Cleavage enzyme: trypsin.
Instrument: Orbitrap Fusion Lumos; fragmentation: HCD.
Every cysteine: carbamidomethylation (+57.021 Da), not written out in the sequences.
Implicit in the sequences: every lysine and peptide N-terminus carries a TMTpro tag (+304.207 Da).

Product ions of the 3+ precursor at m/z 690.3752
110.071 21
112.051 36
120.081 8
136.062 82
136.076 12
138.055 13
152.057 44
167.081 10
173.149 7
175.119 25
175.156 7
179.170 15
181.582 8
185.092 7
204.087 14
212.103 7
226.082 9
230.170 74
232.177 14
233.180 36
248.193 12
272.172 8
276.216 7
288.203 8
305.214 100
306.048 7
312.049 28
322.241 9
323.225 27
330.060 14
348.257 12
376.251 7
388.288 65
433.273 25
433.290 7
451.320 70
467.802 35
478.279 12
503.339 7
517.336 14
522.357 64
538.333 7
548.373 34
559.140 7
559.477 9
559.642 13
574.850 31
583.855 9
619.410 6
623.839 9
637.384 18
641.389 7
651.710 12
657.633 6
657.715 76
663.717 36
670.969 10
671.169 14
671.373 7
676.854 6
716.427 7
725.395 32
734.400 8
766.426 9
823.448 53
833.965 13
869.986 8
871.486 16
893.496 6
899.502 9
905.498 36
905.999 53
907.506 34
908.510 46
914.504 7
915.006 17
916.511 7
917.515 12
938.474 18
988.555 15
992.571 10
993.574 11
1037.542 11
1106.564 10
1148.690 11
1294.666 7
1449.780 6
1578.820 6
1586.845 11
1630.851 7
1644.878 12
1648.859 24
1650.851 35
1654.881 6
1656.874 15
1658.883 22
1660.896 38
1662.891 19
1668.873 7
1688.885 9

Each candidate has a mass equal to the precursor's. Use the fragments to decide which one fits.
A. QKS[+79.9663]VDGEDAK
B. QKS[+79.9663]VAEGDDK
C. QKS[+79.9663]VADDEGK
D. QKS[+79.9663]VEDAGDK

Final answer: A, QKS[+79.9663]VDGEDAK. Compare the matched b and y ions: 10 for A, 5 for B, 6 for C and 5 for D.

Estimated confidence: 99%
Peak assignments: y1 at 451.320 | y2 at 522.357 | y3 at 637.384 | y4 at 766.426 | y5 at 823.448 | y6 at 938.474 | y7 at 1037.542 | b1 at 433.273 | b2^2 at 433.290 | b5^2 at 623.839 | y8-H3PO4 at 1106.564 | b3-H3PO4^2 at 467.802 | b4-H3PO4^2 at 517.336 | b5-H3PO4 at 1148.690 | b5-H3PO4^2 at 574.850 | b8-H3PO4 at 1449.780 | b8-H3PO4^2 at 725.395 | precursor-H3PO4^3 at 657.715 | whole tag at 305.214